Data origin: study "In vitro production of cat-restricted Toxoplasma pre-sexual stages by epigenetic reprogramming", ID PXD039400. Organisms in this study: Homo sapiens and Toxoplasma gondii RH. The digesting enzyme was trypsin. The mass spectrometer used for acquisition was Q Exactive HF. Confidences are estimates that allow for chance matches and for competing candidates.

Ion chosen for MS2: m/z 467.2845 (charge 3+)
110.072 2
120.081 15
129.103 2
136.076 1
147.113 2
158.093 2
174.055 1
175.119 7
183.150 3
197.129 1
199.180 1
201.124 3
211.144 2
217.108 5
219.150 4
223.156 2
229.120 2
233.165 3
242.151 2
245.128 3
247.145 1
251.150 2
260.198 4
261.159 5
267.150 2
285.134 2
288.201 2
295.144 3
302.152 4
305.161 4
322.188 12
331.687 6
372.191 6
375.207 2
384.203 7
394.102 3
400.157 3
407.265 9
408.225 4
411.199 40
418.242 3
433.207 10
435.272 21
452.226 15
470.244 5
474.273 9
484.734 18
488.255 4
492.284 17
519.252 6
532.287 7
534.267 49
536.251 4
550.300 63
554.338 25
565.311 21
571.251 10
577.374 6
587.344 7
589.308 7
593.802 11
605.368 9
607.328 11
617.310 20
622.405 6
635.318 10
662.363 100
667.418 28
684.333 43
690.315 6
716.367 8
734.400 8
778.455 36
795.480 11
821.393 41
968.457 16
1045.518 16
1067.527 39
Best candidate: KVYTIQLFFLK [secure]
Calculated monoisotopic mass: 1398.8275 Da | Precursor mass error: +3.0 ppm | Bond coverage: 7 of 10 | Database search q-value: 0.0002 | Protein: Putative splicing factor 3A subunit 2 (BN1205_068780, B9PN20) | Residues: 209-219 | Measured neutral mass: 1398.832 Da
Labelled peaks: y1 (147.113) | y2 (260.198) | y3 (407.265) | y4 (554.338) | y5 (667.418) | y6 (795.480) | b4 (492.284) | b5 (605.368) | y1-H2O (129.103) | y6-NH3 (778.455) | b2-NH3 (211.144) | b4-H2O (474.273) | a5 (577.374) | immonium F (120.081) | immonium Y (136.076)